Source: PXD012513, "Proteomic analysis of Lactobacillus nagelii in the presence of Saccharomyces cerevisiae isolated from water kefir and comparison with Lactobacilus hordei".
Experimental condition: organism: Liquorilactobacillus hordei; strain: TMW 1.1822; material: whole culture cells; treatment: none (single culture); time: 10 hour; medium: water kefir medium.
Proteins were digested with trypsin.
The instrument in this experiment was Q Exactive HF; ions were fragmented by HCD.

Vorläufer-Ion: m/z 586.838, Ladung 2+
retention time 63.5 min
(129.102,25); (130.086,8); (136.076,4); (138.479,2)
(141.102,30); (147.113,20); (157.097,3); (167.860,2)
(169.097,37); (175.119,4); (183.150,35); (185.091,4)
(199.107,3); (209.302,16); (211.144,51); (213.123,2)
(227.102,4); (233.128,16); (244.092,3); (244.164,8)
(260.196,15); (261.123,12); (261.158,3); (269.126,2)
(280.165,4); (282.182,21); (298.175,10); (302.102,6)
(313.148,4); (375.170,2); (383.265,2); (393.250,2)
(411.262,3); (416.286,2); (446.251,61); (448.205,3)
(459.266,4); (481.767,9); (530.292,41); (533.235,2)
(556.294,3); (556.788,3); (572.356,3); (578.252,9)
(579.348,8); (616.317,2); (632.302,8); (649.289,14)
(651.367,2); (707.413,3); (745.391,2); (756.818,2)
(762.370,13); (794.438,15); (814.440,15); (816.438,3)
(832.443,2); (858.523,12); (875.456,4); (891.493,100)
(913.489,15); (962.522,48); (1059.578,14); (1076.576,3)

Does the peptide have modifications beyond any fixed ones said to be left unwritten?
No, none to report.

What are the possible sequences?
{"LPAPSQYGVIK": "99%"}

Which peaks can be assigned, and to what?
{"y1": 147.113, "y2": 260.196, "y4": 416.286, "y5": 579.348, "y6": 707.413, "y7": 794.438, "y8": 891.493, "y8 2+": 446.251, "y9": 962.522, "y9 2+": 481.767, "y10": 1059.578, "y10 2+": 530.292, "b2": 211.144, "b3": 282.182, "b9": 913.489, "y1-H2O": 129.102, "y1-NH3": 130.086, "a2": 183.150, "internal-PA-CO": 141.102, "internal-GV": 157.097, "internal-PA": 169.097, "internal-PS": 185.091, "internal-PSQ": 313.148, "internal-PSQYG": 533.235, "internal-PSQYGV": 632.302, "imm(Y)": 136.076}